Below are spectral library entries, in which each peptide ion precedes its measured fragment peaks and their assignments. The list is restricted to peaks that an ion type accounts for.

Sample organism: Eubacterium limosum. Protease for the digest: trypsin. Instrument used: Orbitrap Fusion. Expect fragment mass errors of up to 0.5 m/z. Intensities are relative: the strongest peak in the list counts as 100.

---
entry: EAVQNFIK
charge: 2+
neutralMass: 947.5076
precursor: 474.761
data:
  147.08: 13  # y1+
  201.14: 2  # b2+
  260.19: 3  # y2+
  282.15: 10  # b3-H2O+
  325.31: 6  # y5++
  374.90: 10  # y6++
  407.31: 7  # y3+
  408.35: 2  # y3+ iso1
  410.27: 12  # b4-H2O+ or y7++
  465.95: 100  # p-H2O++
  521.36: 25  # y4+
  522.36: 6  # y4+ iso1
  524.29: 4  # b5-H2O+
  632.36: 5  # y5-NH3+
  633.41: 2  # y5-NH3+ iso1
  649.38: 16  # y5+
  650.36: 7  # y5+ iso1
  671.33: 12  # b6-H2O+
  748.56: 3  # y6+
  749.59: 1  # y6+ iso1
  784.48: 32  # b7-H2O+
Chance of being right: 0.99

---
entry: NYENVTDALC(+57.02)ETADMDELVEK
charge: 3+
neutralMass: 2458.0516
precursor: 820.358
data:
  276.19: 15  # y2+
  375.30: 11  # y3+
  488.32: 13  # y4+
  575.57: 10  # y10++
  603.26: 7  # b5-NH3+
  620.27: 49  # b5+
  621.33: 11  # b5+ iso1
  696.95: 16  # b12-H2O++
  705.86: 19  # b12++
  720.53: 31  # y12++
  732.46: 100  # y6+
  733.38: 27  # y6+ iso1
  741.47: 15  # b13++
  776.75: 8  # y13++
  798.93: 19  # b14++
  812.33: 8  # y14++
  836.34: 7  # b7+
  863.44: 13  # y7+
  907.24: 10  # b8+
  920.52: 30  # y16++
  921.84: 8  # b16++
  977.48: 17  # b17-H2O++
  978.38: 64  # y8+
  979.41: 34  # y8+ iso1
  986.54: 11  # b17++
  1003.42: 9  # b9-NH3+
  1020.43: 36  # b9+
  1021.44: 13  # b9+ iso1
  1043.14: 35  # b18++
  1049.43: 16  # y9+
  1050.30: 10  # y9+ iso1
  1082.55: 12  # y19-H2O++
  1091.50: 10  # y19++
  1092.62: 66  # b19++
  1150.48: 11  # y10+
  1151.58: 7  # y10+ iso1
  1156.99: 17  # b20++
  1180.50: 11  # b10+
  1309.39: 7  # b11+
  1596.61: 8  # b14+
Chance of being right: 0.99

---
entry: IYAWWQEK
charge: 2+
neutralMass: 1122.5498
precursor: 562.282
data:
  249.18: 22  # a2+
  277.16: 30  # b2+
  348.21: 12  # b3+
  404.23: 3  # y3+
  534.28: 4  # b4+
  590.35: 14  # y4+
  591.28: 6  # y4+ iso1
  776.42: 29  # y5+
  777.37: 10  # y5+ iso1
  847.45: 100  # y6+
  977.41: 4  # b7+
  1010.56: 7  # y7+
  1011.46: 3  # y7+ iso1
Chance of being right: 0.99

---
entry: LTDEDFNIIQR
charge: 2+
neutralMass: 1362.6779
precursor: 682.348
data:
  303.11: 25  # y2+
  416.27: 65  # y3+
  529.30: 38  # y4+
  643.35: 39  # y5+
  673.09: 100  # p-H2O++
  721.34: 24  # b6+
  790.45: 29  # y6+
  905.36: 18  # y7+
  931.34: 17  # b8-NH3+
  948.56: 41  # b8+
  1034.53: 18  # y8+
  1061.60: 20  # b9+
  1062.46: 16  # b9+ iso1
  1149.54: 24  # y9+
Chance of being right: 0.99